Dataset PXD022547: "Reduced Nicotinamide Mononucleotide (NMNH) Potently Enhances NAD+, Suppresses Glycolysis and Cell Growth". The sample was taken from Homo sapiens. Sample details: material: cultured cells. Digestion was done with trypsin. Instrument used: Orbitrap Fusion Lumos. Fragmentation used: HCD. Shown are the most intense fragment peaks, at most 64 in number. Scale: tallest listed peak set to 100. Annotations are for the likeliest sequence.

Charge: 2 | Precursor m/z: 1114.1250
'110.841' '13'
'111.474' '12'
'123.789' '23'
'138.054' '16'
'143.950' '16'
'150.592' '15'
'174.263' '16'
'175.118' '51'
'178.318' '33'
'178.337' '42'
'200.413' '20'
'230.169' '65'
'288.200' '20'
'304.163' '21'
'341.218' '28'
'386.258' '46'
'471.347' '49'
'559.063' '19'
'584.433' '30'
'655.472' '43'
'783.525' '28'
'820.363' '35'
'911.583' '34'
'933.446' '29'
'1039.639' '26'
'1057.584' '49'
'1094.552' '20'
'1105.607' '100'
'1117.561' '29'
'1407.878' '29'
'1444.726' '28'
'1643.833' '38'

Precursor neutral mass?
Evaluating 2 × (m/z − 1.00728) gives 2226.235 Da.

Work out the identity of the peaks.
  175.118 y1 +R
  304.163 y2 +E
  820.363 y6
  933.446 y7 +L
  1117.561 y9 +AL
  1444.726 y12 +QQA
  1643.833 y14 +AQ
  1057.584 y16 2+ +K[TMT6plex]L
  471.347 b2 +LK[TMT6plex]
  584.433 b3 +L
  655.472 b4 +A
  783.525 b5 +Q
  911.583 b6 +Q
  1039.639 b7 +Q
  1407.878 b11
  1105.607 precursor-NH3 2+
  230.169 intact tag

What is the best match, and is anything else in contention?
1. LK[TMT6plex]LAQQQAALLMQQEER - high

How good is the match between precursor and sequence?
Taking 1114.1251 as the calculated m/z, the error equals -0.1 ppm.

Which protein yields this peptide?
Splicing factor 3B subunit 2 (SF3B2, Q13435), residues 147 to 163.

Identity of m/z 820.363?
That peak, m/z 820.363, is y6: the last 6 residues (MQQEER), charge 1+.

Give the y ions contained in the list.
y1, y2, y6, y7, y9, y12, y14 and y16.